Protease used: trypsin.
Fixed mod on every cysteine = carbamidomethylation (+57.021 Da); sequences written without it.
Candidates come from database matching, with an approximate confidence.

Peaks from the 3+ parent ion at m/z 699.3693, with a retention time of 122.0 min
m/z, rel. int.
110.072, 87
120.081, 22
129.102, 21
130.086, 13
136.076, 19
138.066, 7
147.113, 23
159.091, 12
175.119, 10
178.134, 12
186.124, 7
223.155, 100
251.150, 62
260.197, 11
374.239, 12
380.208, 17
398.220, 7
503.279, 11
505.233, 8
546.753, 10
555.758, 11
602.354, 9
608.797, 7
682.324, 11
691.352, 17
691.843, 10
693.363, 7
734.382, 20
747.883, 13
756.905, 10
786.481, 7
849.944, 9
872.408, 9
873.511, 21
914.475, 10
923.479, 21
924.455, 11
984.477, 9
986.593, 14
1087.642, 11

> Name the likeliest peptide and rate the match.
HIFWGSGSHTLSALVENLK
Certainty: almost certain, 99%

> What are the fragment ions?
147.113 is y1; 260.197 is y2; 374.239 is y3; 503.279 is y4; 602.354 is y5; 786.481 is y7; 873.511 is y8; 986.593 is y9; 1087.642 is y10; 756.905 is y15++; 849.944 is y16++; 923.479 is y17++; 251.150 is b2; 398.220 is b3; 872.408 is b8; 505.233 is b9++; 555.758 is b10++; 747.883 is b14++; 129.102 is y1-H2O; 130.086 is y1-NH3; 914.475 is y17-H2O++; 380.208 is b3-H2O; 546.753 is b10-H2O++; 682.324 is b13-H2O++; 223.155 is a2; 693.363 is prec-H2O+++; 110.072 is imm H; 120.081 is imm F; 159.091 is imm W

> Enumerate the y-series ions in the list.
y1, y2, y3, y4, y5, y7, y8, y9, y10, y15, y16 and y17.